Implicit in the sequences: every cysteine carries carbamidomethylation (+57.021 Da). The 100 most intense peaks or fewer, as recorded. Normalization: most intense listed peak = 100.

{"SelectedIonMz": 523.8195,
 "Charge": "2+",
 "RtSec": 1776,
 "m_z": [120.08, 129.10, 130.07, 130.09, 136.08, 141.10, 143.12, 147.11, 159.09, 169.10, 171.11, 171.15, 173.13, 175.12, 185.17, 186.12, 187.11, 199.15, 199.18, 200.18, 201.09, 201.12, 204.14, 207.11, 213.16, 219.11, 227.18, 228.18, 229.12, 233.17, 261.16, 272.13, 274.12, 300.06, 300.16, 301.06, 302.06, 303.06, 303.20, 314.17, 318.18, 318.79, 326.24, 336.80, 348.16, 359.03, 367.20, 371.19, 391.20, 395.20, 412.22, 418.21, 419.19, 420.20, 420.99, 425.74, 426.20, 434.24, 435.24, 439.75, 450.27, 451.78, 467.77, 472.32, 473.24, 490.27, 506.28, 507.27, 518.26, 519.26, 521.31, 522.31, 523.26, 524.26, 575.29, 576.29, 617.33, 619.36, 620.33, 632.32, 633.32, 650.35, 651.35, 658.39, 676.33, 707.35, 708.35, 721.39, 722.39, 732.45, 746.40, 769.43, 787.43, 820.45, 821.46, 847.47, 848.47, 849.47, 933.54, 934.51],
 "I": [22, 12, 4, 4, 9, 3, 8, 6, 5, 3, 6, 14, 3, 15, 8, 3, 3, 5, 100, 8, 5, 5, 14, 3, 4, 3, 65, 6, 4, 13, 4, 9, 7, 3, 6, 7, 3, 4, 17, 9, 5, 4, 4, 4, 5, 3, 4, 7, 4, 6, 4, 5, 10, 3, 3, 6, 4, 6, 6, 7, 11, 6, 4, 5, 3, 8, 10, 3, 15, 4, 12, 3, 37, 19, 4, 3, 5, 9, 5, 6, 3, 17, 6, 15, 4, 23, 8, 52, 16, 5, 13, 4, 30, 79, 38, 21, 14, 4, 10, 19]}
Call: LLVAEAFVGK
Estimated probability: 0.99
Also possible: none in contention
Calculated monoisotopic mass: 1045.6172 Da
Mass error: +6.9 ppm
Matched intensity: 55%
Cleavages seen: 9 of 9
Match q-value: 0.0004
Neutral mass: 1045.624 Da
Order taken from the database: none
Fragment matches:
- 147.11: y_1+
- 204.14: y_2+
- 303.20: y_3+
- 450.27: y_4+
- 521.31: y_5+
- 261.16: y_5++
- 650.35: y_6+
- 721.39: y_7+
- 820.45: y_8+
- 933.54: y_9+
- 227.18: b_2+
- 326.24: b_3+
- 129.10: y_1-H2O+
- 130.09: y_1-NH3+
- 186.12: y_2-H2O+
- 187.11: y_2-NH3+
- 199.18: a_2+
- 143.12: internal VA-CO
- 171.11: internal VA
- 185.17: internal LV-CO
- 201.09: internal AE
- 213.16: internal LV
- 219.11: internal AF
- 272.13: internal AEA
- 300.16: internal VAE
- 318.18: internal AFV
- 348.16: internal EAF
- 371.19: internal VAEA
- 419.19: internal AEAF
- 120.08: immonium F
- 200.18: a_2+ 13C
- 228.18: b_2+ 13C
- 420.20: internal AEAF 13C
- 522.31: y_5+ 13C
- 651.35: y_6+ 13C
- 722.39: y_7+ 13C
- 821.46: y_8+ 13C

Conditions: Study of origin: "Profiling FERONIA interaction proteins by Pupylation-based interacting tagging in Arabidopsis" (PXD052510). Species: Arabidopsis thaliana. The sample: strain: Col-0; extract: anti-FLAG immunoprecipitation of pupylated proteins. The protease used was trypsin. Instrument: Orbitrap Fusion Lumos, HCD.